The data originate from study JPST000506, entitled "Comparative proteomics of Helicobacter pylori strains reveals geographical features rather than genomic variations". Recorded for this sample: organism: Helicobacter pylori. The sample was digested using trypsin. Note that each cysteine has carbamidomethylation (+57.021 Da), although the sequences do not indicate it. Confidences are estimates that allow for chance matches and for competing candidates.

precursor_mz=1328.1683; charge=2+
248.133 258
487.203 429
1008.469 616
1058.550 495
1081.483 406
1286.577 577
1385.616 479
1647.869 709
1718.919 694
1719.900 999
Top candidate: DLEEIEAHAYDVVLNGVELGGGSIR
Reliability: tentative, 45%
Other candidates: DIEEIEAHAYDVVLNGVELGGGSIR (tentative, 45%)
Precursor neutral mass: 2654.322 Da
Labelled peaks under the best match: y11 1058.550, y16 1647.869, y17 1718.919, b4 487.203, b9 1008.469, b11 1286.577, b12 1385.616